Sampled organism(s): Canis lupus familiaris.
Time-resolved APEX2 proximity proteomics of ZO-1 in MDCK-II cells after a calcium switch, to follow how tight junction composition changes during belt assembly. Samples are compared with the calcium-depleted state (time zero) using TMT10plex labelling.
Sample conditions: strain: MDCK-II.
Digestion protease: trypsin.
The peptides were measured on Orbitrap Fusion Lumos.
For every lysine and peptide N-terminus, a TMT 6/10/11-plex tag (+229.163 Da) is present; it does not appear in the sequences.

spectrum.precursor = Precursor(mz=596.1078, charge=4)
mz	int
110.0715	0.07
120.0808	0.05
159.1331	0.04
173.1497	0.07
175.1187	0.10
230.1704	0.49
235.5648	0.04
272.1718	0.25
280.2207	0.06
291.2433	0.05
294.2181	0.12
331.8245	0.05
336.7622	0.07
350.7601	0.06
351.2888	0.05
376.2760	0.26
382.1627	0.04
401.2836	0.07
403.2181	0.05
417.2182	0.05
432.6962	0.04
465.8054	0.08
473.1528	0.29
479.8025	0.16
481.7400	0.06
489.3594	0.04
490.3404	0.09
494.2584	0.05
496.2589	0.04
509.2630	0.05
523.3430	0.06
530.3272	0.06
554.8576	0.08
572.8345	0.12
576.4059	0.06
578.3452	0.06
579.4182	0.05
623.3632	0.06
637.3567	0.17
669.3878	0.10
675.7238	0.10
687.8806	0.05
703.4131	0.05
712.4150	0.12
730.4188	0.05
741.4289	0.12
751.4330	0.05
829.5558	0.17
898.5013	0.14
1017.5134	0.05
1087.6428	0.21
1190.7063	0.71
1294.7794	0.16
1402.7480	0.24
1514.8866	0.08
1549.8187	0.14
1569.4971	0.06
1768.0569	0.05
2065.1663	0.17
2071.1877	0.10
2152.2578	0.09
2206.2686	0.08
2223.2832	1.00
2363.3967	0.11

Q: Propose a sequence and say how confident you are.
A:
- KLEEEGEEFVKK: 99%

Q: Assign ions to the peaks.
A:
230.1704	tag ion
376.2760	y1
1402.7480	b8
1087.6428	b5
637.3567	b7^2
829.5558	b3
1294.7794	y7
479.8025	b4^2
1549.8187	b9
294.2181	b1^2
712.4150	y8^2
572.8345	b6^2
669.3878	b11^3
490.3404	y4^2
554.8576	y5^2
350.7601	b2^2
703.4131	y8-H2O^2
120.0808	Imm-F

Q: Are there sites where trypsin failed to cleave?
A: The count is 2, after K1 and K11.